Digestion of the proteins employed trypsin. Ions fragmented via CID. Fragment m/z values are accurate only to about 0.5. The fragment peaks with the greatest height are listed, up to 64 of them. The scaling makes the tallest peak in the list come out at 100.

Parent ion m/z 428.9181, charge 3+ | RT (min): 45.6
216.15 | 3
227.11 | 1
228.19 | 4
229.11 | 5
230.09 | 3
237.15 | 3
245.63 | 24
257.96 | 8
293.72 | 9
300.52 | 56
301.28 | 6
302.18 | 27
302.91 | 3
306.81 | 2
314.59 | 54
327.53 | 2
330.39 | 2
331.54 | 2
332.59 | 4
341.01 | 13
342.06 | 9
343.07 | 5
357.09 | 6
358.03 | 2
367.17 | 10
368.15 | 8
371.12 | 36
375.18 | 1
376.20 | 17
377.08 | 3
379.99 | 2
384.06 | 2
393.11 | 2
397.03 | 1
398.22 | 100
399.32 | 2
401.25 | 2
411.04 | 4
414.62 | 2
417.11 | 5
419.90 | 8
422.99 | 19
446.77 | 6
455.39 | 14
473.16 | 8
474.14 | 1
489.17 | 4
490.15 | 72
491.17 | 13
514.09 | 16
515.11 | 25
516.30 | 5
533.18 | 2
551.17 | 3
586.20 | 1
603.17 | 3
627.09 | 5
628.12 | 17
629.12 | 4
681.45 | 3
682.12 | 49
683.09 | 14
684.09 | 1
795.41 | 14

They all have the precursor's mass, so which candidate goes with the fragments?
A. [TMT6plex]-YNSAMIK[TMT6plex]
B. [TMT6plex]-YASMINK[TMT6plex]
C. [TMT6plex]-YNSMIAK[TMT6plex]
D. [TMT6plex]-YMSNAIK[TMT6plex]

B, [TMT6plex]-YASMINK[TMT6plex].

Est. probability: 0.99
Fragment assignments: y2++ = 245.63, y3++ = 302.18, y1+ = 376.20, y1+ M+1 = 377.08, b5++ = 398.22, prec-H2O+++ = 422.99, b6++ = 455.39, y2-NH3+ = 473.16, y2-NH3+ M+1 = 474.14, y2+ = 490.15, y2+ M+1 = 491.17, b3+ = 551.17, y3+ = 603.17, b4+ = 682.12, b4+ M+1 = 683.09, b5+ = 795.41